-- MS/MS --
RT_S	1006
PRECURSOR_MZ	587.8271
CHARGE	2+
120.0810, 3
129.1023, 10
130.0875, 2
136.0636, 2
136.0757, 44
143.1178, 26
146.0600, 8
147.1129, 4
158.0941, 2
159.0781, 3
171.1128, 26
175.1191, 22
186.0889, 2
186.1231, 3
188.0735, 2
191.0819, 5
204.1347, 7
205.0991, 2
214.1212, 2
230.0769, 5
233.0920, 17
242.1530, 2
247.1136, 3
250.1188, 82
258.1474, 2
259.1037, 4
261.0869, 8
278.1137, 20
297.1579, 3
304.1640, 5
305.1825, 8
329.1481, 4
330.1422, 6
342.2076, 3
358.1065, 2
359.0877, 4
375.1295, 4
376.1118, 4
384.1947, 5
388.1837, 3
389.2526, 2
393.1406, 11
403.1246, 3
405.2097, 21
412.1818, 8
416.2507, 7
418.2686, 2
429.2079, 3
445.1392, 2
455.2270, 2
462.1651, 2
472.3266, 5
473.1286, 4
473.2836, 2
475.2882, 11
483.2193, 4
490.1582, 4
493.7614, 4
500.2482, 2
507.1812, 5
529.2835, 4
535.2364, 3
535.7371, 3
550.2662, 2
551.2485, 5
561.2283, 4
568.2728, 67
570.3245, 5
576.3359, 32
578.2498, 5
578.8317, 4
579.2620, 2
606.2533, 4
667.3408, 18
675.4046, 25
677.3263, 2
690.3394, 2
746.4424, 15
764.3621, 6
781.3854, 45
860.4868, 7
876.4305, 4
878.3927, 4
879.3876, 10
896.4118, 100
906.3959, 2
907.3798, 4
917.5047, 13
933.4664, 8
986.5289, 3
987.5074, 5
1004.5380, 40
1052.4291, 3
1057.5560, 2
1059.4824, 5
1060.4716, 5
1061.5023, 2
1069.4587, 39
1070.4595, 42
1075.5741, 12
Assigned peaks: 147.1129 = y1 | 204.1347 = y2 | 305.1825 = y3 | 418.2686 = y4 | 475.2882 = y5 | 576.3359 = y6 | 675.4046 = y7 | 746.4424 = y8 | 860.4868 = y9 | 917.5047 = y10 | 1004.5380 = y11 | 1075.5741 = y12 | 171.1128 = b2 | 258.1474 = b3 | 429.2079 = b5 | 500.2482 = b6 | 129.1023 = y1-H2O | 130.0875 = y1-NH3 | 186.1231 = y2-H2O | 986.5289 = y11-H2O | 987.5074 = y11-NH3 | 1057.5560 = y12-H2O | 529.2835 = y12-H2O++ | 297.1579 = b4-H2O | 412.1818 = b5-NH3 | 483.2193 = b6-NH3 | 143.1178 = a2 | 259.1037 = internal-SGN | 330.1422 = internal-ASGN
Match: VASGNAVTGLTGK (confident)
Modified residues: none
Chemical formula: C49H87N15O18
Share of listed intensity explained: 28%
Bond coverage: 12 of 12
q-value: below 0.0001
Protein match: TonB-dependent receptor plug (Celly_0665, F0RB98)
Probable co-eluting peptide: NYDNVYTER/2 at m/z 587.26, with 175.1191 = y1 | 278.1137 = b2 | 304.1640 = y2 | 393.1406 = b3 | 405.2097 = y3 | 507.1812 = b4 | 568.2728 = y4 | 606.2533 = b5 | 667.3408 = y5 | 781.3854 = y6 | 896.4118 = y7 | 1059.4824 = y8

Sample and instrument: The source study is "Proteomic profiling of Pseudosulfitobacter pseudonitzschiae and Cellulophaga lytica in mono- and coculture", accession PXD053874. The study covers Cellulophaga lytica and Pseudosulfitobacter pseudonitzschiae. Conditions of this sample: material: cells from agar colonies; medium: RMAR agar (1.2% agar). Digest: trypsin. Fragmentation by HCD; spectra measured on Orbitrap Exploris 480.